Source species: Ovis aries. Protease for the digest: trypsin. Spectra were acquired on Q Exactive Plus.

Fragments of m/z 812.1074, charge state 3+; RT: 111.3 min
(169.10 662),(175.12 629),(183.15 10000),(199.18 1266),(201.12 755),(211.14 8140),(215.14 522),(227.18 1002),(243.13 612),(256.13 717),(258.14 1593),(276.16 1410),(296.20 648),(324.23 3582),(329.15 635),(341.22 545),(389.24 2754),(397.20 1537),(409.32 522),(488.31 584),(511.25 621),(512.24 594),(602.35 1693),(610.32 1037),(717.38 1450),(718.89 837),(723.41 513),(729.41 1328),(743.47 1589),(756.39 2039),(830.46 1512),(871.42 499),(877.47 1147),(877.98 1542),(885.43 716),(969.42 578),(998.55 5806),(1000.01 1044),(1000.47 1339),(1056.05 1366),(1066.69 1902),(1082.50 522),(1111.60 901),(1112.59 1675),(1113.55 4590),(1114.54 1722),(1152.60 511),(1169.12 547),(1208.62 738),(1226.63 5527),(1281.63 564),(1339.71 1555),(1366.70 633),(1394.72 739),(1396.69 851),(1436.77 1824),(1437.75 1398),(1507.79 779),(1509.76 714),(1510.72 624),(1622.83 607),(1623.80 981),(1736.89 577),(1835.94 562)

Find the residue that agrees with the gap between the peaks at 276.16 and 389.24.
gap=113.08; residue=leucine or isoleucine (L/I); residue mass=113.08

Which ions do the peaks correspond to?
169.10 [int(PA)], 183.15 [a2], 199.18 [int(LL-CO)], 211.14 [b2], 215.14 [int(IE-CO)], 227.18 [int(LL)], 243.13 [int(IE)], 258.14 [y2-H2O], 276.16 [y2], 324.23 [b3], 329.15 [int(DNV)], 389.24 [y3], 397.20 [int(LDPA)], 488.31 [y4], 511.25 [int(PALDN)], 602.35 [y5], 610.32 [int(PALDNV)], 717.38 [y6], 718.89 [b12++], 830.46 [y7], 877.47 [y15++], 877.98 [y15++ iso1], 998.55 [y9], 1056.05 [y18++], 1112.59 [y19++], 1169.12 [y20++], 1436.77 [b12], 1622.83 [y14-H2O], 1736.89 [y15-NH3]

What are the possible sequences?
PLLIEDIREELDPALDNVLEK (confidence 99%)

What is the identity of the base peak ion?
m/z 183.15 = a2; the first 2 residues (PL), charge 1+, minus CO.

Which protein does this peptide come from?
Glucagon-like peptide 1 receptor (JEQ12_010328, A0A835ZPZ8), residues 3264 to 3284; number of other genes with the same peptide: 1.

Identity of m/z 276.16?
m/z 276.16 is identified as y2, representing the last 2 residues (EK), charge 1+.